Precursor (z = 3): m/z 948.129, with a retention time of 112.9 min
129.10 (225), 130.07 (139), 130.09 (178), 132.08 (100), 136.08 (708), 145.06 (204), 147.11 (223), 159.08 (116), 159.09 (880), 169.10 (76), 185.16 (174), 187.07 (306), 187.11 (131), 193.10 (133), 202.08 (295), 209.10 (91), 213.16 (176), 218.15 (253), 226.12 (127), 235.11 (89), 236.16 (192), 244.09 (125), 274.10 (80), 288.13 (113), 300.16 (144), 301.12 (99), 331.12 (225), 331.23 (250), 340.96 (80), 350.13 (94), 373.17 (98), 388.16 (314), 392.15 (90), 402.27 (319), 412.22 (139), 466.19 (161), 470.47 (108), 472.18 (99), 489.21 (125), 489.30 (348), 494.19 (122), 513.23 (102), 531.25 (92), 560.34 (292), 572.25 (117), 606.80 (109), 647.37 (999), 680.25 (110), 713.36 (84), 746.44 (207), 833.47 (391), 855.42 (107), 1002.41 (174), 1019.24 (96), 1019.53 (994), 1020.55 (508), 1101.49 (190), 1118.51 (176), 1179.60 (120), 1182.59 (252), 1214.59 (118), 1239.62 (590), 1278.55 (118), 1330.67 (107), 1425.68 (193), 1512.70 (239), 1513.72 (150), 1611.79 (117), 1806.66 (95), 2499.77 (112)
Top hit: SNWTTTDNVVLVSGEGYADSVSASALAK
Est. probability: 99%
Formula: C122H192N32O46; Calculated monoisotopic mass: 2841.3668 Da; Share of listed intensity explained: 76%; Bond coverage: 19 of 27; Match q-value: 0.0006; Precursor neutral mass: 2841.365 Da
Matched peaks:
y7	647.37
y11	1019.53
W immonium	159.09
Y immonium	136.08
y13	1239.62
y9	833.47
y5	489.30
y4	402.27
b3	388.16
int. GE	187.07
b2	202.08
y6	560.34
y2	218.15
y12	1182.59
y3	331.23
y16	1512.70
y1-H2O	129.10
int. TDN	331.12
y1	147.11
y8	746.44
int. SG	145.06
y15	1425.68
b10-NH3	1101.49
y1-NH3	130.09
int. VL	213.16
b10	1118.51
int. VL-CO	185.16
b9-NH3	1002.41
int. VS	187.11
int. GEG	244.09
b4	489.21
y17	1611.79
b5-H2O	572.25
int. SA	159.08
int. WT	288.13
b12	1330.67
b4-NH3	472.18
int. VSGE	373.17
int. EGY	350.13
int. YA	235.11
int. SGE	274.10
int. VS-H2O	169.10

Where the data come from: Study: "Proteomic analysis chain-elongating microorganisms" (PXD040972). Sample details: organism: Clostridium kluyveri-dominated enrichment culture; material: cell pellet; medium: mineral medium. Proteins were proteolysed with trypsin. Setup: Q Exactive, HCD.